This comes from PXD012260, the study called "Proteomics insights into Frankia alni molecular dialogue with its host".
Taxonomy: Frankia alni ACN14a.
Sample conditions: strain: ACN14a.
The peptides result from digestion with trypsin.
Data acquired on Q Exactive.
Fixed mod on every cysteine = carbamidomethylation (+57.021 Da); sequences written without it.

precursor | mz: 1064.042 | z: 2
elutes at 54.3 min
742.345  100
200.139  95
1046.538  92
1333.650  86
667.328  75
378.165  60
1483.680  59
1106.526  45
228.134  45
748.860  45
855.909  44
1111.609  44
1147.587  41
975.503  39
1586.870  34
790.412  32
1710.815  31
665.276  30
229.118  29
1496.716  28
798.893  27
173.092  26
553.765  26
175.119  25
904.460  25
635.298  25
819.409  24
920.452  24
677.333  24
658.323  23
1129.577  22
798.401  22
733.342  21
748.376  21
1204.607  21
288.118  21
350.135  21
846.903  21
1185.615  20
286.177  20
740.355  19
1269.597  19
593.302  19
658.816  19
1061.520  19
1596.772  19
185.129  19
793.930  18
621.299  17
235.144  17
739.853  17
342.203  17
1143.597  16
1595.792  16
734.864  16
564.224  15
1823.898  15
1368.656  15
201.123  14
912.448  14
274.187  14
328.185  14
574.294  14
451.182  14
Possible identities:
  NLPTGHGLNAATGEYVDLIAT: very high, 99%
PTMs: none
Elemental formula: C93H147N25O32
Theoretical neutral mass: 2126.0644 Da
Share of listed intensity explained: 62%
Cleavages seen: 13 of 20
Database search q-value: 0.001
Termini: one end was not made by the enzyme
Annotation: y2-H2O (173.092) | int(IA) (185.129) | a2 (200.139) | int(DL-CO) (201.123) | b2 (228.134) | int(DL) (229.118) | y3-H2O (286.177) | int(TGE) (288.118) | int(VDL) (328.185) | int(DLI) (342.203) | int(GEY) (350.135) | int(YVD) (378.165) | int(TGEY) (451.182) | b12++ (574.294) | b14-H2O++ (658.323) | b14-NH3++ (658.816) | b14++ (667.328) | b7 (677.333) | b15-H2O++ (739.853) | b15-NH3++ (740.355) | b15++ (748.860) | b8 (790.412) | b16++ (798.401) | b17-H2O++ (846.903) | b17++ (855.909) | b9 (904.460) | b18++ (912.448) | b10 (975.503) | b11 (1046.538) | b12-H2O (1129.577) | b12 (1147.587) | b13 (1204.607) | b14 (1333.650) | b15 (1496.716) | b16 (1595.792) | b17 (1710.815) | b18 (1823.898)